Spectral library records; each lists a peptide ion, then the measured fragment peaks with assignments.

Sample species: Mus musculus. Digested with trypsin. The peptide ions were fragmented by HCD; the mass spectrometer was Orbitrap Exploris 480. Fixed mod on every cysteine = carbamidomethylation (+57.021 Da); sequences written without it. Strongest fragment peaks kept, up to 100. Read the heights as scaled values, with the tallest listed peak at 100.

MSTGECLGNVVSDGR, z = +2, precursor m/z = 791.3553
	110.071: 20
	120.081: 10
	129.102: 34
	136.075: 11
	147.113: 11
	156.077: 8
	175.119: 9 [y1]
	181.098: 5
	184.108: 8
	186.088: 6
	200.140: 8
	219.078: 8 [b2]
	223.156: 28
	226.120: 10
	232.140: 34 [y2]
	235.109: 9
	244.130: 9
	251.151: 25
	260.108: 8
	263.103: 10
	266.052: 5
	274.122: 7
	292.130: 9 [a3]
	302.118: 10 [b3-H2O]
	325.188: 5
	338.183: 12
	347.103: 5 [int(GEC)]
	347.169: 8 [y3]
	371.140: 25
	388.170: 6
	407.158: 9
	434.201: 35 [y4]
	448.147: 5
	470.205: 7
	472.947: 6
	500.137: 5
	533.265: 46 [y5]
	534.276: 7
	572.281: 14
	610.746: 26
	632.336: 13 [y6]
	660.785: 8
	677.322: 5
	682.323: 10 [y13^2+]
	701.323: 7
	746.380: 10 [y7]
	758.867: 8
	759.361: 28
	765.373: 7
	781.875: 28
	782.361: 27 [prec-H2O^2+]
	782.841: 10 [prec-NH3^2+]
	800.395: 9
	803.401: 100 [y8]
	851.408: 18
	901.436: 14
	907.426: 7
	916.490: 37 [y9]
	917.480: 8
	980.446: 16
	981.440: 23
	1061.441: 9
	1064.505: 10
	1076.523: 54 [y10]
	1093.532: 17
	1094.541: 24
	1143.524: 9
	1161.541: 13
	1178.541: 16
	1192.589: 8
	1193.609: 13
	1194.597: 8
	1205.563: 11 [y11]
	1220.484: 15
	1225.547: 16
	1262.591: 27 [y12]
	1263.576: 14
	1266.602: 13
	1267.623: 8
	1292.622: 10
	1321.672: 8
	1330.612: 17
	1332.598: 8
	1451.674: 7
P(correct): 99%

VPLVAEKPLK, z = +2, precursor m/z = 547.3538
	110.071: 3
	120.081: 4
	127.086: 2
	129.102: 15 [y1-H2O]
	130.087: 5 [y1-NH3]
	136.076: 36
	136.089: 2
	141.066: 2
	147.113: 13 [y1]
	155.082: 3
	157.134: 2
	159.077: 2
	159.113: 6
	169.134: 19 [a2]
	175.119: 3
	183.149: 20 [int(PL-CO)]
	185.165: 6 [int(LV-CO)]
	186.124: 2
	187.108: 5
	189.088: 2
	197.128: 24 [b2]
	201.124: 5
	202.086: 3
	211.144: 25 [int(PL)]
	213.160: 3 [int(LV)]
	227.103: 2
	229.118: 3
	240.135: 2 [int(EK-H2O)]
	244.165: 2
	249.162: 1
	251.149: 2
	258.144: 2 [int(EK)]
	260.198: 2 [y2]
	265.119: 29
	284.124: 1
	293.113: 20
	300.193: 2
	310.213: 20 [b3]
	314.135: 1
	329.181: 2 [int(AEK)]
	339.240: 2 [y3-H2O]
	344.183: 1
	355.160: 2
	357.249: 13 [y3]
	373.209: 10
	381.288: 3 [a4]
	392.750: 3 [y7^2+]
	406.198: 3
	409.280: 5 [b4]
	413.238: 2 [int(LVAE)]
	428.251: 2 [int(VAEK)]
	449.293: 4 [y8^2+]
	454.228: 1
	460.241: 5
	480.318: 1 [b5]
	485.346: 7 [y4]
	488.810: 5 [y9-H2O^2+]
	497.819: 100 [y9^2+]
	498.228: 2
	510.294: 3 [int(PLVAE)]
	524.830: 2
	525.327: 3
	529.279: 2
	541.340: 1
	574.283: 10
	609.364: 2 [b6]
	614.391: 6 [y5]
	622.325: 3
	638.387: 3 [int(PLVAEK)]
	640.371: 5
	647.328: 2
	662.331: 4
	667.411: 2 [y6-H2O]
	669.287: 2
	685.425: 41 [y6]
	687.367: 14
	723.338: 2
	753.316: 2
	765.361: 2
	766.332: 2
	766.491: 2
	784.494: 52 [y7]
	793.367: 4
	800.453: 28
	842.465: 2
	849.447: 1
	864.396: 2
	866.404: 3
	875.427: 2
	880.398: 2
	883.404: 1
	897.577: 37 [y8]
	906.454: 3
	911.490: 2
	912.475: 2
	929.496: 7
	931.494: 2
	994.631: 10 [y9]
	995.654: 4
	996.543: 3
P(correct): 99%

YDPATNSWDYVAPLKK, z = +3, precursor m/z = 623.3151
	110.071: 17
	120.081: 27
	129.102: 39 [y1-H2O]
	130.065: 4
	130.087: 12 [y1-NH3]
	136.076: 100 [imm(Y)]
	136.089: 4
	141.102: 6
	143.118: 5
	147.113: 31 [y1]
	159.077: 4
	159.093: 10 [imm(W)]
	169.098: 12
	169.134: 5
	171.113: 4
	171.149: 41
	171.165: 4
	173.130: 4
	193.098: 5
	199.145: 15
	201.123: 15
	207.113: 9
	221.132: 4
	229.120: 8
	233.092: 22
	251.103: 28 [a2]
	260.198: 9
	270.148: 4
	275.208: 6 [y2]
	277.156: 4
	278.694: 5 [y5^2+]
	279.096: 25 [b2]
	283.146: 6
	294.182: 15
	314.173: 11
	327.167: 4
	339.241: 7 [int(PLK)]
	364.187: 23
	384.187: 4 [int(PATN)]
	407.270: 4
	410.273: 4
	423.259: 19
	436.225: 5
	449.275: 4
	453.214: 5
	471.223: 5 [int(PATNS)]
	477.274: 6
	485.344: 24 [y4]
	520.018: 4
	524.778: 4
	530.621: 7
	530.958: 10
	556.381: 22 [y5]
	583.276: 5
	614.332: 5
	614.841: 8
	620.296: 4
	626.339: 3
	655.460: 13 [y6]
	671.337: 10
	701.340: 5
	701.852: 7
	706.848: 4
	711.378: 10 [y12^2+]
	713.883: 13
	721.346: 4
	733.339: 4
	739.380: 4
	740.377: 4
	746.901: 7 [y13^2+]
	747.404: 10 [y13^2+ iso1]
	772.330: 18
	786.921: 12 [y14-NH3^2+]
	795.420: 39 [y14^2+]
	818.359: 7
	818.527: 12 [y7]
	819.368: 11
	830.382: 4
	852.920: 4 [y15^2+]
	853.435: 5
	931.463: 8
	933.541: 15 [y8]
	951.549: 5
	974.488: 5
	981.486: 6
	982.490: 10
	1034.457: 4
	1045.490: 6
	1046.468: 23
	1047.469: 23
	1048.490: 8
	1054.546: 4
	1120.614: 4
	1146.552: 5
	1206.681: 8
	1207.653: 4
	1230.648: 5
	1421.759: 6 [y12]
	1422.792: 5
	1501.917: 4
P(correct): 99%

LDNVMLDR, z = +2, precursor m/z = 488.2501
	110.071: 6
	116.071: 2
	120.081: 24
	120.090: 2
	127.087: 3
	129.066: 2
	129.102: 17
	130.086: 4
	133.043: 2
	136.076: 8
	143.118: 3
	145.060: 3
	147.113: 8
	157.097: 2
	157.133: 7
	158.093: 2 [y1-NH3]
	169.098: 3
	171.077: 2
	171.112: 3
	173.129: 5
	175.090: 2
	175.119: 41 [y1]
	175.137: 3
	183.113: 16
	185.128: 3
	185.166: 2
	186.124: 15 [int(NV-CO)]
	187.088: 2
	197.128: 3
	199.144: 5
	199.181: 4
	201.088: 2
	201.123: 32 [a2]
	204.135: 2
	211.145: 2
	214.119: 7 [int(NV)]
	215.139: 4
	217.138: 7
	227.176: 2
	228.135: 2
	229.118: 34 [b2]
	230.078: 9 [int(DN)]
	272.173: 2
	273.118: 2 [y2-NH3]
	274.189: 2
	283.142: 2
	290.147: 11 [y2]
	310.178: 3
	315.166: 2 [a3]
	325.150: 2 [b3-H2O]
	329.147: 4 [int(DNV)]
	336.158: 2
	343.161: 31 [b3]
	344.159: 4
	357.167: 4
	379.198: 5
	397.207: 4
	403.230: 27 [y3]
	414.238: 11 [a4]
	442.231: 3 [b4]
	443.687: 2
	448.218: 2
	460.251: 4
	470.733: 5
	478.757: 4
	480.249: 6
	516.311: 4
	517.244: 3 [y4-NH3]
	534.162: 2
	534.270: 100 [y4]
	534.376: 4
	544.259: 6
	545.266: 7
	604.308: 2
	619.294: 3
	633.338: 30 [y5]
	634.655: 3
	635.333: 2
	643.329: 5
	675.319: 3
	677.355: 3
	716.366: 3
	717.313: 4
	730.359: 10 [y6-NH3]
	732.356: 4
	747.382: 87 [y6]
	747.554: 4
	749.377: 8
	774.428: 3
	777.387: 2
	792.375: 2
	802.380: 3
	825.310: 2
	827.372: 2
	845.383: 18 [y7-NH3]
	846.400: 6
	861.442: 2
	862.408: 72 [y7]
	873.373: 15
	876.451: 2
P(correct): 99%

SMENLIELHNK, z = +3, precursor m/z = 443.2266
	110.072: 16 [imm(H)]
	117.102: 9
	120.081: 71
	129.102: 34 [y1-H2O]
	130.086: 11 [y1-NH3]
	131.118: 12
	136.076: 58
	143.082: 78
	147.113: 23 [y1]
	157.134: 18
	158.094: 5
	175.119: 26
	183.150: 28
	185.129: 11
	186.125: 6
	191.085: 55 [a2]
	197.129: 24
	199.181: 22
	200.140: 7
	201.123: 7
	203.117: 27
	211.145: 15
	215.139: 81
	215.164: 7
	219.080: 16 [b2]
	225.124: 15
	226.082: 6
	227.175: 10
	228.135: 8
	232.141: 6
	234.145: 14
	243.134: 27
	244.093: 22
	244.164: 5
	251.121: 31
	261.092: 12
	261.156: 11 [y2]
	266.140: 8
	283.143: 8
	288.203: 5
	303.146: 5
	311.172: 6
	312.696: 6
	321.700: 100
	339.166: 9
	353.162: 5
	357.176: 12
	370.210: 7
	377.222: 5
	398.215: 17 [y3]
	432.257: 49
	432.326: 6
	434.769: 7
	435.257: 9
	462.166: 5 [b4]
	477.225: 6
	478.271: 9
	511.298: 16 [y4]
	531.272: 44
	534.288: 8
	542.802: 6
	543.798: 5
	545.344: 31
	546.313: 5
	546.796: 6
	554.810: 7
	555.307: 16 [y9^2+]
	575.246: 6 [b5]
	576.315: 10
	583.326: 10
	589.317: 14
	590.311: 6
	597.822: 10
	598.320: 20
	607.192: 5
	607.312: 35
	608.329: 12
	622.329: 13 [y5-H2O]
	623.305: 13
	624.296: 14
	625.304: 15
	633.375: 28
	640.342: 43 [y5]
	642.394: 92
	644.361: 13
	658.366: 6
	659.394: 25
	671.318: 7
	688.368: 6
	701.413: 12
	702.404: 10
	723.379: 5
	732.448: 13
	738.354: 23
	753.425: 28 [y6]
	772.456: 12
	773.441: 11
	785.322: 18
	866.506: 9 [y7]
	869.503: 5
P(correct): 99%